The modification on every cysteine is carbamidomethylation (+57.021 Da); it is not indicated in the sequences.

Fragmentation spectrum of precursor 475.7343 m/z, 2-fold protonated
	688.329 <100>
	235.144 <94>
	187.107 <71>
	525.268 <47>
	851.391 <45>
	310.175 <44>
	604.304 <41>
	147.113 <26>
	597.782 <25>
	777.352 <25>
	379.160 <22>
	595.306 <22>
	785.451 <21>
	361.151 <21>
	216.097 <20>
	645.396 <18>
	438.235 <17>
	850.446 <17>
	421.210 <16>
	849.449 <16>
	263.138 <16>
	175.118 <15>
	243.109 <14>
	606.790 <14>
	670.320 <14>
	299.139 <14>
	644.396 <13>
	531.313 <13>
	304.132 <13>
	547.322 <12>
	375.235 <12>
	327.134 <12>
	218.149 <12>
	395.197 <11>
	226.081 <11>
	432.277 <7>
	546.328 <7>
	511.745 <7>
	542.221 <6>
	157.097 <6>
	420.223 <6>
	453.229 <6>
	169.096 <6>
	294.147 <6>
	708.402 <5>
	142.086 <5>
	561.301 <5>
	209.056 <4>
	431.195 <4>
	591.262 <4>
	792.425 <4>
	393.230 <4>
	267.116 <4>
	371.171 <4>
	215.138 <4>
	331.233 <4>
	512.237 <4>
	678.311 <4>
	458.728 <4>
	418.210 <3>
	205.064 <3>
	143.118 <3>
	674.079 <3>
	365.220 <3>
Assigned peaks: 688.329 -> y5; 235.144 -> a2; 525.268 -> y4; 851.391 -> y6; 310.175 -> y2; 147.113 -> y1; 379.160 -> int(YSQ); 361.151 -> int(YSQ-H2O); 216.097 -> int(SQ); 438.235 -> y3; 421.210 -> y3-NH3; 263.138 -> b2; 670.320 -> y5-H2O; 299.139 -> int(YY-CO); 327.134 -> int(YY); 542.221 -> int(YYSQ); 420.223 -> y3-H2O
Ranking: {"VYYSQYK": "very strong, 99%"}
Calculated mass: 949.4545 Da
Precursor mass error: -0.5 ppm
Cleavages seen: 6 of 6
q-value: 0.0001
Protein match: Xaa-Pro aminopeptidase (B9G79_17310, A0A1Z3NCK7)
Further peaks fit a co-eluting peptide: VGM(+15.99)VNTLAK, charge 2, m/z 474.76; its peaks: 157.097 -> b2; 218.149 -> y2; 304.132 -> b3; 331.233 -> y3; 432.277 -> y4; 645.396 -> y6; 792.425 -> y7; 849.449 -> y8

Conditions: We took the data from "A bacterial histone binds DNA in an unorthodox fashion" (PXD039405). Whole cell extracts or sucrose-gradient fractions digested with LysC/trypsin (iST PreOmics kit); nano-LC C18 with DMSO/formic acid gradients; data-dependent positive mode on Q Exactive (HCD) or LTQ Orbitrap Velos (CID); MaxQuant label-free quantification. The sample: organism: Bdellovibrio bacteriovorus; material: cells; extract: whole cell extract; method: Q Exactive, HCD, 120 min gradient. Digestion: trypsin. The spectra were recorded with HCD fragmentation.